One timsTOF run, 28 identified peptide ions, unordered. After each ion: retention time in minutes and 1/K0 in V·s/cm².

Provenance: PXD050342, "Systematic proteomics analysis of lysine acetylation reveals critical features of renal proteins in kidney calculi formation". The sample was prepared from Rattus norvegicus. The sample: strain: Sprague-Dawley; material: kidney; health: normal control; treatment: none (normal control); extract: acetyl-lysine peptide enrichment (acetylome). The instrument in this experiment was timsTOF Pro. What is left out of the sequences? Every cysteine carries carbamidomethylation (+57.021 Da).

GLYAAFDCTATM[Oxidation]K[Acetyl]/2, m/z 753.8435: 40.7 min, 1/K0 1.033
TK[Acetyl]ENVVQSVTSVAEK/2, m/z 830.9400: 34.8 min, 1/K0 1.084
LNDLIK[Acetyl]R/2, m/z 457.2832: 21.8 min, 1/K0 0.815
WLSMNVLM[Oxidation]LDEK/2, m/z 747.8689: 51.2 min, 1/K0 1.029
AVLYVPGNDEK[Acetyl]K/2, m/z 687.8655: 27.0 min, 1/K0 0.980
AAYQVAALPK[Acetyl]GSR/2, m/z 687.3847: 26.3 min, 1/K0 1.001
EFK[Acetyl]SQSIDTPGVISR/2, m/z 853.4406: 31.8 min, 1/K0 1.080
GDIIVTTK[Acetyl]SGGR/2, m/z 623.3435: 21.6 min, 1/K0 0.941
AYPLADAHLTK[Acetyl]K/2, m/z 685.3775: 24.4 min, 1/K0 1.025
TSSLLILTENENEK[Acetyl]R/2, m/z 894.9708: 39.8 min, 1/K0 1.117
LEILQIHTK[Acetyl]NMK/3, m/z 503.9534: 34.4 min, 1/K0 0.822
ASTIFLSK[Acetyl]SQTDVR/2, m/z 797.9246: 34.3 min, 1/K0 1.075
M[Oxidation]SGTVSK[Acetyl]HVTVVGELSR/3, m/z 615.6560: 25.9 min, 1/K0 0.826
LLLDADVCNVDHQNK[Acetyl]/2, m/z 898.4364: 36.4 min, 1/K0 1.124
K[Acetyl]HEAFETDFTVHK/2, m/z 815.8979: 22.0 min, 1/K0 1.086
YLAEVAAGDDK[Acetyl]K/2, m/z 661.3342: 20.1 min, 1/K0 0.974
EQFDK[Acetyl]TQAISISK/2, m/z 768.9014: 30.5 min, 1/K0 1.046
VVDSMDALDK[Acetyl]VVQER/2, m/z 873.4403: 44.6 min, 1/K0 1.105
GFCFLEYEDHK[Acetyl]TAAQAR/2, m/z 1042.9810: 37.7 min, 1/K0 1.230
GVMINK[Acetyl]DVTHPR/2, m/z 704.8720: 20.8 min, 1/K0 1.026
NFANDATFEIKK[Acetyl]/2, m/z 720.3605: 34.7 min, 1/K0 1.010
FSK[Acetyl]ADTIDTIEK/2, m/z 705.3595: 32.8 min, 1/K0 1.010
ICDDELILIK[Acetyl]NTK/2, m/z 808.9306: 44.2 min, 1/K0 1.068
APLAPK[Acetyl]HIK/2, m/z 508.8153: 12.9 min, 1/K0 0.885
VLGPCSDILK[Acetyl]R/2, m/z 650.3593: 33.5 min, 1/K0 0.977
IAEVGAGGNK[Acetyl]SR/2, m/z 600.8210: 10.3 min, 1/K0 0.912
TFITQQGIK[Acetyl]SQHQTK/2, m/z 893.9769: 19.0 min, 1/K0 1.191
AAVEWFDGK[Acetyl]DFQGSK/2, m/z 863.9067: 42.5 min, 1/K0 1.096